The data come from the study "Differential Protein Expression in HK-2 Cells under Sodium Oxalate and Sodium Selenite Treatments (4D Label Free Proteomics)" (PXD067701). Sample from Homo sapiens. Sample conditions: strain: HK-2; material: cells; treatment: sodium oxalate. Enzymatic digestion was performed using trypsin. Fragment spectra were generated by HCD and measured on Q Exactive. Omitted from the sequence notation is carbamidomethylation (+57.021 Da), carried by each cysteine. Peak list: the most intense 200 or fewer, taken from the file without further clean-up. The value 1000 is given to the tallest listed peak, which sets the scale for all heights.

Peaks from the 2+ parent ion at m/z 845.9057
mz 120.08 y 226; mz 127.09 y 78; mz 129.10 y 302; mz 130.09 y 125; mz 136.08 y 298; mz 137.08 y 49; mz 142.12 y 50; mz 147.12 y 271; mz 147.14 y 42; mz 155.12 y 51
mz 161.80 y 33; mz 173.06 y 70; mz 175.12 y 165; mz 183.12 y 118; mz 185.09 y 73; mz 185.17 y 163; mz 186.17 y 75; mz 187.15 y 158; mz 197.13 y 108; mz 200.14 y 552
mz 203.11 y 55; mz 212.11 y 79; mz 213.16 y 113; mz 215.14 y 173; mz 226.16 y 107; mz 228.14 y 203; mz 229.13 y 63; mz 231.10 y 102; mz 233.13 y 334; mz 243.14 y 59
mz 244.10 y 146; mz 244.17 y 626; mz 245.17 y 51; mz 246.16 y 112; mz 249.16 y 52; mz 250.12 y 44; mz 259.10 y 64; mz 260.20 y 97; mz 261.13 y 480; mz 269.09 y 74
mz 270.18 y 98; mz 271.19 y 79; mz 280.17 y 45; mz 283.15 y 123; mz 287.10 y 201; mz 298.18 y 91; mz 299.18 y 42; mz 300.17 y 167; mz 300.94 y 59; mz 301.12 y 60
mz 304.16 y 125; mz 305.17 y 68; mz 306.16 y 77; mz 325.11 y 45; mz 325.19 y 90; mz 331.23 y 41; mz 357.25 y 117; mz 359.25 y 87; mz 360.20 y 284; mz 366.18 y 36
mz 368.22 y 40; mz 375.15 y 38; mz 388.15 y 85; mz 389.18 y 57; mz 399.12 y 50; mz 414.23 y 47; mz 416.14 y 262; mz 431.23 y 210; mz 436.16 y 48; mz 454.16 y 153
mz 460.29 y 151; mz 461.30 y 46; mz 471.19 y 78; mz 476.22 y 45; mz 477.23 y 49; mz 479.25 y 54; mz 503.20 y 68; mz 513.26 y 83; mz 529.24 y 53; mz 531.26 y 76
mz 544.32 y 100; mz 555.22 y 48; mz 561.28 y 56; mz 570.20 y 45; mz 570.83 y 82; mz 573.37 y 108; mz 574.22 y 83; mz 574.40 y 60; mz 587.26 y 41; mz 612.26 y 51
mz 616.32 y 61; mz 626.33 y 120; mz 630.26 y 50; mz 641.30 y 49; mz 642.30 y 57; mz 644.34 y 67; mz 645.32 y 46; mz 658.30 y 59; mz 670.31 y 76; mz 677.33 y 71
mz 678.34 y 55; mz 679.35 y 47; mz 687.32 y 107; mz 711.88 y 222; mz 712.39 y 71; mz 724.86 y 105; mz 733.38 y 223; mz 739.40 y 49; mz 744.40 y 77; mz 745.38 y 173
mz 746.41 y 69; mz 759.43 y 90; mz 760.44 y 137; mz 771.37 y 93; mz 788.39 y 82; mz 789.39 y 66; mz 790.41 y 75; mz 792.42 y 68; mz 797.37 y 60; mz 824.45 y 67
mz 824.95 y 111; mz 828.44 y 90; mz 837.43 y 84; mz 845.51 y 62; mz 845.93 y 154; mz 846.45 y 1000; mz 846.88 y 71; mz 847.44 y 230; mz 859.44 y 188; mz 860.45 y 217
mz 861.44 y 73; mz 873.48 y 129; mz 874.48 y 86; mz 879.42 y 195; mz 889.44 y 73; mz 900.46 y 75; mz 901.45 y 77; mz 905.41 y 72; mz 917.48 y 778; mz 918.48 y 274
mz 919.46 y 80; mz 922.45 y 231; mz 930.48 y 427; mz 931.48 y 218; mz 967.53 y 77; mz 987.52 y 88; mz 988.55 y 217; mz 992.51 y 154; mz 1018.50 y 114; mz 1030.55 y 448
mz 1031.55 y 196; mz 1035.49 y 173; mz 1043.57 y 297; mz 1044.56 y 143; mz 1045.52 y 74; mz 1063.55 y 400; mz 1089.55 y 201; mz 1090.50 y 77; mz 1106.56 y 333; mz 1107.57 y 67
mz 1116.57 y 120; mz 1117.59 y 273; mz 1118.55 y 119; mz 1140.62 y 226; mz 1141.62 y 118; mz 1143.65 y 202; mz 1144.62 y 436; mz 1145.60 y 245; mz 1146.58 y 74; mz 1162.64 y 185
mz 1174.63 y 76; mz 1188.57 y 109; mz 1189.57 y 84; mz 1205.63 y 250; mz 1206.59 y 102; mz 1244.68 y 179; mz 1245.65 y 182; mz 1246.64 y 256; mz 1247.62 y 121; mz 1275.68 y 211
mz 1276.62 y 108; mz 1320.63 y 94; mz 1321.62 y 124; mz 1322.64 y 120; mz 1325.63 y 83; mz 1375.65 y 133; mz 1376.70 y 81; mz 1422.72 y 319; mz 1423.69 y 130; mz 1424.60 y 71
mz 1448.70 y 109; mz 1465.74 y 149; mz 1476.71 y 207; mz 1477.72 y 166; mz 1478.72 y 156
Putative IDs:
1) DGNEMTLADCNLLPK [99%]
Modified residues: only the fixed ones
Formula: C69H115N19O26S2
Bonds covered: 12 of 14
Source protein: Chloride intracellular channel protein 4 (CLIC4, Q9Y696)
Measured neutral mass: 1689.797 Da
Matched peaks: 147.12 -> y(1); 244.17 -> y(2); 357.25 -> y(3); 744.40 -> y(6); 859.44 -> y(7); 930.48 -> y(8); 1043.57 -> y(9); 1144.62 -> y(10); 1275.68 -> y(11); 788.39 -> y(14)^2+; 173.06 -> b(2); 287.10 -> b(3); 416.14 -> b(4); 129.10 -> y(1)-H2O; 130.09 -> y(1)-NH3; 226.16 -> y(2)-H2O; 269.09 -> b(3)-H2O; 399.12 -> b(4)-NH3; 245.17 -> y(2) isotope; 931.48 -> y(8) isotope